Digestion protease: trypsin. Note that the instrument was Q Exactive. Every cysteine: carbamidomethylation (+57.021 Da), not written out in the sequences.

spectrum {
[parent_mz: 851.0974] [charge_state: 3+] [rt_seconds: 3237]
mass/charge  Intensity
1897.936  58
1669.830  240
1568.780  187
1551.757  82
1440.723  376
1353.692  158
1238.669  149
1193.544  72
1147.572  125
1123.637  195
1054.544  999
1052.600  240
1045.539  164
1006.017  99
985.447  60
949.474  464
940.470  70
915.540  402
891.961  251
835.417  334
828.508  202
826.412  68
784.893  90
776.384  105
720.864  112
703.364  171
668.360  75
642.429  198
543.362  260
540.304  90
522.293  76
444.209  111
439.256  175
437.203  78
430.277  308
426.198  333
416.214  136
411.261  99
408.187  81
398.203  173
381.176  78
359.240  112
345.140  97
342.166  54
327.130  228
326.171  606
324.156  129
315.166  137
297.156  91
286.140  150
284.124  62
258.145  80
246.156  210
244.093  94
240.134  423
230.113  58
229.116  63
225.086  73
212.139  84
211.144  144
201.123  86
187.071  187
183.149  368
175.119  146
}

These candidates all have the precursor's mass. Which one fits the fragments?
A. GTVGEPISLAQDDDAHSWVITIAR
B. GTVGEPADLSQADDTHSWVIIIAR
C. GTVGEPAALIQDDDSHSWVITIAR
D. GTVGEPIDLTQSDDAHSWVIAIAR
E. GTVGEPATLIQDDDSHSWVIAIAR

Best fit: D
Count of matched b and y ions: 11 for A, 9 for B, 9 for C, 27 for D and 15 for E.

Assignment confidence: 0.99
Peak assignments:
y1: 175.119
int PI-28: 183.149
int GE: 187.071
int TV: 201.123
int PI: 211.144
int TQ: 230.113
b3-18: 240.134
y2: 246.156
b3: 258.145
int GEP: 284.124
int VGE: 286.140
b4-18: 297.156
b4: 315.166
int PID: 326.171
y3: 359.240
a5: 416.214
b5-18: 426.198
y4: 430.277
int PIDL: 439.256
b5: 444.209
int PIDLT: 540.304
y5: 543.362
y6: 642.429
int PIDLTQ: 668.360
y13^2+: 720.864
y14-17^2+: 776.384
y14^2+: 784.893
y15-18^2+: 826.412
y7: 828.508
y15^2+: 835.417
y16^2+: 891.961
y8: 915.540
y17-18^2+: 940.470
y17^2+: 949.474
y18^2+: 1006.017
y19-18^2+: 1045.539
y9: 1052.600
y19^2+: 1054.544
y10: 1123.637
y21^2+: 1147.572
y11: 1238.669
y12: 1353.692
y13: 1440.723
y14-17: 1551.757
y14: 1568.780
y15: 1669.830
y17: 1897.936